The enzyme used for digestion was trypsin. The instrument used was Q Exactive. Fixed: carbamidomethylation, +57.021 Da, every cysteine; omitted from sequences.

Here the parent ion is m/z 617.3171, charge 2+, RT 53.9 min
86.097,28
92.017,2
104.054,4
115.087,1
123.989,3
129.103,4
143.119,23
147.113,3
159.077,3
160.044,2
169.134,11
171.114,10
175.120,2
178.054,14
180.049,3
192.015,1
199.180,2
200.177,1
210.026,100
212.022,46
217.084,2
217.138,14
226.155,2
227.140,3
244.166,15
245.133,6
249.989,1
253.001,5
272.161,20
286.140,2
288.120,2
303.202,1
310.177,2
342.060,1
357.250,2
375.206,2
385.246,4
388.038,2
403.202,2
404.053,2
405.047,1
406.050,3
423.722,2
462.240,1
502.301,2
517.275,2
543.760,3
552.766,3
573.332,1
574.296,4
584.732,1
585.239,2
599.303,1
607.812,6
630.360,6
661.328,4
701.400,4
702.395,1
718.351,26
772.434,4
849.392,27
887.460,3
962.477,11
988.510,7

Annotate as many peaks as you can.
86.10 (Imm-L/I), 104.05 (Imm-M), 159.08 (b2), 175.12 (y1), 244.17 (a3), 272.16 (b3), 286.14 (int. PST), 357.25 (a4), 385.25 (b4), 517.28 (y5), 574.30 (y6), 661.33 (y7), 718.35 (y8), 849.39 (y9), 962.48 (y10)

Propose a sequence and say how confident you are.
TGIIMGSGGPSTR
Confidence: very strong

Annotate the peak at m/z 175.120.
For m/z 175.120, the assignment is y1: the last residue (R), charge 1+.

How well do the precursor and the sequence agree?
With a calculated m/z of 617.3164, the error comes to +1.1 ppm.

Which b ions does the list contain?
b2, b3 and b4.

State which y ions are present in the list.
y1, y5, y6, y7, y8, y9 and y10.